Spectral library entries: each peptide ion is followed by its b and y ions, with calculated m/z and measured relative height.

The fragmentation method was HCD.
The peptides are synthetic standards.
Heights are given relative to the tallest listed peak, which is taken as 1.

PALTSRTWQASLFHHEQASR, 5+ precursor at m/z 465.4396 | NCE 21
	169.097 0.12 <b2>
	262.151 0.04 <y2>
	333.188 0.11 <y3>
	337.830 0.17 <y8+++>
	364.178 0.04 <y6++>
	375.525 0.10 <y9+++>
	404.535 0.22 <y10+++>
	428.214 0.05 <y11+++>
	432.707 0.42 <y7++>
	457.248 0.25 <b8++>
	461.247 0.16 <y4>
	506.241 1.00 <y8++>
	521.277 0.51 <b9++>
	556.796 0.40 <b10++>
	562.783 0.78 <y9++>
	578.634 0.07 <b15+++>
	590.289 0.09 <y5>
	600.312 0.20 <b11++>
	606.299 0.97 <y10++>
	641.818 0.49 <y11++>
	647.654 0.07 <y16+++>
	681.337 0.18 <y17+++>
	727.348 0.10 <y6>

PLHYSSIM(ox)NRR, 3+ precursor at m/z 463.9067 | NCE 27
	175.119 0.06 <y1>
	211.144 0.11 <b2>
	348.203 0.11 <b3>
	396.711 0.02 <y6++>
	399.711 0.06 <b7++>
	440.227 0.13 <y7++>
	511.266 0.02 <b4>
	521.759 0.59 <y8++>
	590.288 1.00 <y9++>
	646.830 0.25 <y10++>
	685.330 0.01 <b6>

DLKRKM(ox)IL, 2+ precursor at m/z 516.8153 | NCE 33
	132.102 0.17 <y1>
	229.118 0.15 <b2>
	245.186 0.22 <y2>
	394.726 0.45 <b6++>
	402.760 0.49 <y6++>
	451.268 0.90 <b7++>
	459.302 1.00 <y7++>
	513.314 0.18 <b4>
	520.316 0.08 <y4>
	641.409 0.42 <b5>
	676.417 0.18 <y5>
	788.445 0.25 <b6>
	804.512 0.38 <y6>

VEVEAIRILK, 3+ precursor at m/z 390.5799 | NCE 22
	147.113 0.04 <y1>
	229.118 0.28 <b2>
	260.197 0.01 <y2>
	321.737 0.01 <y5++>
	328.187 0.01 <b3>
	357.255 0.04 <y6++>
	373.281 0.01 <y3>
	399.229 0.01 <b7++>
	421.777 0.12 <y7++>
	455.771 0.01 <b8++>
	457.229 0.01 <b4>
	471.311 1.00 <y8++>
	529.382 0.02 <y4>
	535.832 0.65 <y9++>
	642.466 0.02 <y5>
	713.503 0.09 <y6>
	842.546 0.06 <y7>
	910.536 0.01 <b8>

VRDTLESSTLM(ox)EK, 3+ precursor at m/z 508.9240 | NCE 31
	147.113 0.19 <y1>
	236.629 0.05 <b4++>
	256.177 0.02 <b2>
	276.155 0.11 <y2>
	293.171 0.04 <b5++>
	319.165 0.04 <y5++>
	357.693 0.05 <b6++>
	371.204 0.08 <b3>
	401.209 0.02 <b7++>
	423.191 0.33 <y3>
	472.251 0.94 <b4>
	536.275 0.43 <y4>
	585.336 1.00 <b5>
	625.308 0.05 <b11++>
	637.323 0.44 <y5>
	714.378 0.64 <b6>
	724.355 0.31 <y6>
	801.410 0.14 <b7>
	811.387 0.40 <y7>
	888.442 0.05 <b8>
	940.429 0.08 <y8>
	989.490 0.01 <b9>

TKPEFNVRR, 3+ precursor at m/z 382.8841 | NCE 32
	175.119 0.18 <y1>
	215.648 0.01 <y3++>
	230.150 0.03 <b2>
	272.669 0.01 <y4++>
	331.220 0.01 <y2>
	346.204 0.19 <y5++>
	410.725 0.08 <y6++>
	430.288 0.01 <y3>
	459.251 1.00 <y7++>
	523.299 0.01 <y8++>
	544.331 0.02 <y4>
	691.400 0.04 <y5>
	820.442 0.03 <y6>

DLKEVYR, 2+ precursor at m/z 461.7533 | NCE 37
	175.119 0.26 <y1>
	229.118 0.07 <b2>
	338.182 0.11 <y2>
	347.698 0.14 <y5++>
	357.213 0.03 <b3>
	404.240 0.02 <y6++>
	437.251 0.37 <y3>
	486.256 0.03 <b4>
	566.293 1.00 <y4>
	694.388 0.47 <y5>

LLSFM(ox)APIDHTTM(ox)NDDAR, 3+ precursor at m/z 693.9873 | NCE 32
	175.119 0.09 <y1>
	227.175 0.53 <b2>
	246.156 1.00 <y2>
	314.207 0.14 <b3>
	361.183 0.19 <y3>
	419.672 0.01 <y7++>
	461.276 0.01 <b4>
	476.210 0.03 <y4>
	538.725 0.09 <y9++>
	590.253 0.08 <y5>
	596.238 0.10 <y10++>
	608.311 0.01 <b5>
	652.780 0.03 <y11++>
	701.307 0.80 <y12++>
	736.825 0.46 <y13++>
	810.343 0.28 <y14++>
	838.336 0.14 <y7>
	883.877 0.10 <y15++>
	927.393 0.37 <y16++>
	939.384 0.15 <y8>
	983.935 0.03 <y17++>
	1004.512 0.01 <b9>
	1076.443 0.12 <y9>
	1191.469 0.09 <y10>
	1304.554 0.02 <y11>
	1401.606 0.11 <y12>
	1472.643 0.02 <y13>